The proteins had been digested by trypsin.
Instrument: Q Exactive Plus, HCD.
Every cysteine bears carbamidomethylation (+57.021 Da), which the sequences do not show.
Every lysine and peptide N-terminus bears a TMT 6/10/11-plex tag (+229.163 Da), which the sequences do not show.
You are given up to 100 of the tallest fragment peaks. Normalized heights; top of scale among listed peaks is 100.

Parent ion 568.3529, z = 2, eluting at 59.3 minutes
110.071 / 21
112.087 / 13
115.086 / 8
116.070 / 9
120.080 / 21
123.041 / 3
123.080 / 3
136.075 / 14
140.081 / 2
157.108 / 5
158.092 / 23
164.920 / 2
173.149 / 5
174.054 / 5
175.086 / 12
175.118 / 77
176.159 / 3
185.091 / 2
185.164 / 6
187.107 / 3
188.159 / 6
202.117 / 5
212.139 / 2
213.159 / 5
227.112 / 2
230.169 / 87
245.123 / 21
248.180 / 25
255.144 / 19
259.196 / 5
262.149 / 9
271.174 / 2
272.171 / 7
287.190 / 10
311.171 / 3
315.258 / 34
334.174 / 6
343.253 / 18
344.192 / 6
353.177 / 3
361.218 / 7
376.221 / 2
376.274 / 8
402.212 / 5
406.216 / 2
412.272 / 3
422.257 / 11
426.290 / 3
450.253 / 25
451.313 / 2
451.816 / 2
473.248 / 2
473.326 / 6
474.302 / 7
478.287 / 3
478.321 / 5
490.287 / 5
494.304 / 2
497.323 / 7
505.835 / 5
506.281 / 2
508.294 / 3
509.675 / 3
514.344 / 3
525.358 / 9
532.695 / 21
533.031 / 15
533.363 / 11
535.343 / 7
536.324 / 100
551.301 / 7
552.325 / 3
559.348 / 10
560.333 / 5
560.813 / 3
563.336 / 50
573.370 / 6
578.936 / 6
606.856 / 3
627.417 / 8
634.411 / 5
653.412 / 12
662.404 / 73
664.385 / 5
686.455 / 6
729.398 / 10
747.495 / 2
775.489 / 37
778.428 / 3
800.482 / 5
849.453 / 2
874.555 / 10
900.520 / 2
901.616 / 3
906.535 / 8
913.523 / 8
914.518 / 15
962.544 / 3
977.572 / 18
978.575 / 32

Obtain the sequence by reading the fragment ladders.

The neutral mass calculated from the precursor m/z 568.3529 and charge 2+ is 1134.691 Da.

y series read C-terminus first; origin at water plus a proton (19.018):
y1 175.118: +156.100 = R
y2 262.149: +87.031 = S
y3 361.218: +99.069 = V
y4 474.302: +113.084 = L/I
y5 573.370: +99.068 = V
y6 686.455: +113.085 = L/I
Gap between the last y ion and the whole peptide (MH+): 449.24 = perhaps G + Y, after taking off the terminal +229.16 (order unknown)

b ladder, read from the N-terminal end, beginning with a proton (1.007):
b1 287.190: +286.183 = G with the terminal +229.16
b2 450.253: +163.063 = Y
b3 563.336: +113.083 = L/I
b4 662.404: +99.068 = V
b5 775.489: +113.085 = L/I
b6 874.555: +99.066 = V
From the last b ion to the whole peptide (MH+, less water): 243.13 = perhaps R + S (order unknown)

The peptide assignment is GYLVIVSR, for which the calculated mass is 1134.696 Da. The masses do not tell L from I, so that choice is not read from the ladders.

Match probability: 99%
Peak identities:
- 112.087: imm(R-NH3)
- 136.075: imm(Y)
- 157.108: y1-H2O
- 158.092: y1-NH3
- 175.118: y1
- 230.169: tag ion
- 245.123: y2-NH3
- 259.196: a1
- 262.149: y2
- 287.190: b1
- 344.192: y3-NH3
- 361.218: y3
- 376.221: internal-YLV
- 422.257: a2
- 450.253: b2
- 474.302: y4
- 535.343: a3
- 559.348: prec-H2O^2+
- 563.336: b3
- 573.370: y5
- 634.411: a4
- 662.404: b4
- 686.455: y6
- 747.495: a5
- 775.489: b5
- 874.555: b6